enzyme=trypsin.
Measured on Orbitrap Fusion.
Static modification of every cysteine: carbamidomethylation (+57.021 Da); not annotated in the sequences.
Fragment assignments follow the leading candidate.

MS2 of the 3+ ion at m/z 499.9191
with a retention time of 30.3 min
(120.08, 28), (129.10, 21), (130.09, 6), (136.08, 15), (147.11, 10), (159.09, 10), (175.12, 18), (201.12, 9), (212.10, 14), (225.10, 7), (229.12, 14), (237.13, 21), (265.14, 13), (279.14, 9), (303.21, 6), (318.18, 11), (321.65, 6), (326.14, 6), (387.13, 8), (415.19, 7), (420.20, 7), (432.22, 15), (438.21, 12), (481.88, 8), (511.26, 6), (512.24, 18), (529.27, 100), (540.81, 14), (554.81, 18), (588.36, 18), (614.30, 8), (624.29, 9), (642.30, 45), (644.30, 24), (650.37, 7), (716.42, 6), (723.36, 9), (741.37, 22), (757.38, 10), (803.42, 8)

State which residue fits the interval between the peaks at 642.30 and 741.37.
A gap of 99.07 fits valine (V), residue mass 99.07.

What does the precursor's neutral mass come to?
1496.735 Da, which is the difference m/z − 1.00728 multiplied by 3.

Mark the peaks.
{"147.11": "y1 +K", "318.18": "y3 +NG", "432.22": "y4 +N", "529.27": "y5 +P", "265.14": "y5 2+", "644.30": "y6 +D", "757.38": "y7 +L", "237.13": "b2 +VH", "438.21": "b4 +SN", "642.30": "b6 +FG", "321.65": "b6 2+", "741.37": "b7 +V", "129.10": "y1-H2O", "130.09": "y1-NH3", "415.19": "y4-NH3", "512.24": "y5-NH3", "420.20": "b4-H2O", "624.29": "b6-H2O", "723.36": "b7-H2O", "614.30": "a6", "201.12": "internal-LD-CO", "212.10": "internal-PN", "225.10": "internal-HS", "229.12": "internal-LD", "326.14": "internal-PNN", "120.08": "immonium F"}

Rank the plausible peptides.
VHSNFGVLDPNNGK - 98%

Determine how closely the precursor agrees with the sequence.
Error in ppm: -1.1 (calculated m/z 499.9197).

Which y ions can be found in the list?
y1, y3, y4, y5, y6 and y7.